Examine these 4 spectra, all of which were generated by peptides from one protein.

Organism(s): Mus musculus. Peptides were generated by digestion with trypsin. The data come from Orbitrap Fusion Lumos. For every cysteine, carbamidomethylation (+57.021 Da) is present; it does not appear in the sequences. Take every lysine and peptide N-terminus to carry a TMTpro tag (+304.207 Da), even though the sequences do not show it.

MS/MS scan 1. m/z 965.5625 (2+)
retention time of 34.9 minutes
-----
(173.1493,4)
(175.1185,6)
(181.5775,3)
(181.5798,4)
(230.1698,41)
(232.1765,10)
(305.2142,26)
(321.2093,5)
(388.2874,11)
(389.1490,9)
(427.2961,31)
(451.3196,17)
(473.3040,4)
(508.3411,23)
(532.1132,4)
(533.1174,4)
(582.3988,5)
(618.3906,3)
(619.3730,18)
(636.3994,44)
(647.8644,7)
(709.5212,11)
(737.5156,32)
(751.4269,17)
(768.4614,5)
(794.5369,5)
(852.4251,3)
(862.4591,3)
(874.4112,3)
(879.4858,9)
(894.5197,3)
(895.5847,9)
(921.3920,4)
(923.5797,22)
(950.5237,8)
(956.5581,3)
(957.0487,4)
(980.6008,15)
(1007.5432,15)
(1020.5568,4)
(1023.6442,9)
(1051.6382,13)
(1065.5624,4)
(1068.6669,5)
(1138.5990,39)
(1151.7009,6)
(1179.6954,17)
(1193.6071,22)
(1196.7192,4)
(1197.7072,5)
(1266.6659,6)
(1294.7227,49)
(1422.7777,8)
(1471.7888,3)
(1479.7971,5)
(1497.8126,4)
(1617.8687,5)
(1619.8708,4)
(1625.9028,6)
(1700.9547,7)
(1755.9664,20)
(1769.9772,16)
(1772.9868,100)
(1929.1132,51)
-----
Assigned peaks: b7 (1294.72); y3 (636.40); b1 (737.52); whole tag (305.21); y2 (508.34); y9 (1193.61); b3 (923.58); y3-NH3 (619.37); b6 (1179.70); y1 (451.32); y4 (751.43); y7 (1007.54); b4 (980.60); b5 (1051.64); a1 (709.52); a5 (1023.64); a3 (895.58); y5 (879.49); b8 (1422.78); y6 (950.52); b7++ (647.86); a6 (1151.70); b2 (794.54); b9 (1479.80); prec-NH3++ (957.05); y3-H2O (618.39); y5-NH3 (862.46); prec-H2O++ (956.56)
Match: KGEGAQN[+0.9840]QGK - firm, 99%

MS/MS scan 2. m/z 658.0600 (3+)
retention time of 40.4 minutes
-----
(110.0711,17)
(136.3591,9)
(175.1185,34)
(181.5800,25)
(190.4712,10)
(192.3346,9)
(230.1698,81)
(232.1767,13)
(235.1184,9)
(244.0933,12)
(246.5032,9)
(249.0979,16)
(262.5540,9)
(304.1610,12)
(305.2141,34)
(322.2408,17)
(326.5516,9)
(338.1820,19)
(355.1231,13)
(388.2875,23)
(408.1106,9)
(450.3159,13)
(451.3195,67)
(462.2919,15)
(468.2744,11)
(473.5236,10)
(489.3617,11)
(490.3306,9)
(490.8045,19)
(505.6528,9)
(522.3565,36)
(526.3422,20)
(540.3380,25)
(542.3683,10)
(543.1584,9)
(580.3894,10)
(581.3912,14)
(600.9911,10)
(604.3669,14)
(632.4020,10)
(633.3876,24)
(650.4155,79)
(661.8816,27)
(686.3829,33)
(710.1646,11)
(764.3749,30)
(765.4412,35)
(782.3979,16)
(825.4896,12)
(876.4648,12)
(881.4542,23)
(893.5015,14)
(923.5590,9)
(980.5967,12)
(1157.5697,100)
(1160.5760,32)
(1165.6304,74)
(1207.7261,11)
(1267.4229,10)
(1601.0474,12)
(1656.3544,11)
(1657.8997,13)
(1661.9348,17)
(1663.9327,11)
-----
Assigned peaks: y3 (650.42); y1 (451.32); y2 (522.36); y4 (765.44); whole tag (305.21); b7++ (661.88); b5++ (540.34); y3-NH3 (633.39); b4++ (490.80); b3++ (462.29); y5 (893.50); b6++ (604.37); b4 (980.60); int GEG (244.09); b6 (1207.73); y3-H2O (632.40)
Match: KGEGVQN[+0.9840]QAK - firm, 99%

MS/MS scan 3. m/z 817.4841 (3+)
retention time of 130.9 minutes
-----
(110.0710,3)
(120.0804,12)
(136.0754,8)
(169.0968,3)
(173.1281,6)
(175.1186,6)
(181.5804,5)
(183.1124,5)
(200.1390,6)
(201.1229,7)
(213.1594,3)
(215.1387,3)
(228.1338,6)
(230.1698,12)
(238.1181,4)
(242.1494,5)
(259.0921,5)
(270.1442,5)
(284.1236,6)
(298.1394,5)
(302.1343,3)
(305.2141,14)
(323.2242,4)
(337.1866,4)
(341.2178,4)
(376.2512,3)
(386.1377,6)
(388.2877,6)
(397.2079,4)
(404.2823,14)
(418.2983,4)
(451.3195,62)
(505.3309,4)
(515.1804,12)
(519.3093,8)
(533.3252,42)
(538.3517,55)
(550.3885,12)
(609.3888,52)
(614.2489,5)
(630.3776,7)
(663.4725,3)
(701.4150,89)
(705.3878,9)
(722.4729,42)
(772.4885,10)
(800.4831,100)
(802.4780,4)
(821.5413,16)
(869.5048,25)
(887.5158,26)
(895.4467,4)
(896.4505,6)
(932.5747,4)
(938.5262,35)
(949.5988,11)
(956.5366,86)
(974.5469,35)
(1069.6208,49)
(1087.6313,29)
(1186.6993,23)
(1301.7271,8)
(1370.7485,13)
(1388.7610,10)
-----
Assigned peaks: b5 (800.48); b4 (701.42); b7-H2O (956.54); y1 (451.32); y2 (538.35); y3 (609.39); b8-H2O (1069.62); b2 (533.33); y4 (722.47); b7 (974.55); b8 (1087.63); b6 (887.52); b6-H2O (869.50); b9 (1186.70); y5 (821.54); whole tag (305.21); b1 (404.28); b11-H2O (1370.75); y6 (949.60); a5 (772.49); b11 (1388.76); b10 (1301.73); b3 (630.38); int SI (201.12); int VN[+0.9840]S-H2O (284.12); int SI-CO (173.13); int QV-CO (200.14); int QV (228.13); int IQ (242.15); int EPA (298.14); int SI-H2O (183.11); int EPAV (397.21); int IQV (341.22); a2 (505.33); y6-NH3 (932.57); int IV (213.16); int VN[+0.9840]S (302.13); int PA (169.10)
Match: VEPAVSSIVN[+0.9840]SIQVLASK - firm, 99%

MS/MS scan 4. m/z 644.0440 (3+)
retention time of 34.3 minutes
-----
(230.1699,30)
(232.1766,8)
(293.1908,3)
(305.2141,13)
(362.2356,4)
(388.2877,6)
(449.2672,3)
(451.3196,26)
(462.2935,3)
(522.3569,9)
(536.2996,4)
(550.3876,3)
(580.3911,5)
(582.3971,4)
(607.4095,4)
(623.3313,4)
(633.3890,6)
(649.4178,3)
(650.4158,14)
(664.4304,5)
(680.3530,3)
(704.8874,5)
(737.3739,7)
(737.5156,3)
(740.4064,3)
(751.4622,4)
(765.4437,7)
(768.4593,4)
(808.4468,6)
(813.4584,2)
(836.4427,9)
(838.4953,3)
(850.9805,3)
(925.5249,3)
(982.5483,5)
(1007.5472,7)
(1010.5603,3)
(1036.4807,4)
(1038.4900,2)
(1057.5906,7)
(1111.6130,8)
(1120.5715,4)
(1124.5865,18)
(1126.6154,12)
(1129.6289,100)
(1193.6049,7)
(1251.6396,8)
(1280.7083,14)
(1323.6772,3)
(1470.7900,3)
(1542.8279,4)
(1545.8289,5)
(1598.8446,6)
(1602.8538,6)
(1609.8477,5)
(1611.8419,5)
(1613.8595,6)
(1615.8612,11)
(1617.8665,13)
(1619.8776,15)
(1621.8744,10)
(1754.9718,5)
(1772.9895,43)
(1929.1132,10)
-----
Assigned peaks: y1 (451.32); b7 (1280.71); y3 (650.42); whole tag (305.21); y2 (522.36); y4 (765.44); y7 (1007.55); y9 (1193.60); y3-NH3 (633.39); b8++ (704.89); b3++ (462.29); b1 (737.52); b9++ (740.41)
Match: KGEGGQN[+0.9840]QAK - firm, 99%

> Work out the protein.
Ribosome-binding protein 1 (Rrbp1, Q99PL5).